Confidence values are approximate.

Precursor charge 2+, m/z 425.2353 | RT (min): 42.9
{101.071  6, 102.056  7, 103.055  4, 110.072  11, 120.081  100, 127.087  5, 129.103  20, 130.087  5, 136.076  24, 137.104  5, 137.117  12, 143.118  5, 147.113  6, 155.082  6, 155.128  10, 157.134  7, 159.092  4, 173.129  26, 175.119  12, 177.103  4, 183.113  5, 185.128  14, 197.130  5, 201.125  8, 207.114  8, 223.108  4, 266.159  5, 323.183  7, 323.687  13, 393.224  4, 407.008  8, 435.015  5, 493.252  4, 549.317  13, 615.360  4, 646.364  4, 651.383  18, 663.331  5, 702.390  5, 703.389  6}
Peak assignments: 155.128 [y1], 615.360 [y5], 702.390 [y6], 137.117 [y1-H2O], 266.159 [y2-H2O], 207.114 [a2], 102.056 [immonium E], 120.081 [immonium F]
Interpretation: FSAFLEK[Label:13C(6)15N(2)]
Est. probability: 0.60
Other possibilities: nothing close
Observed mass: 848.456 Da

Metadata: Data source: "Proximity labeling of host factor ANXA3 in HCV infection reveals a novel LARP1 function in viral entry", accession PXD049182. The sample: organism: Homo sapiens; hepatitis C virus; strain: Huh7.5; material: cell lysate streptavidin pull-down; extract: biotinylated proteins, streptavidin enrichment, in-gel trypsin digest. Proteins were cut into peptides with trypsin. Fragmentation: HCD; instrument: Q Exactive.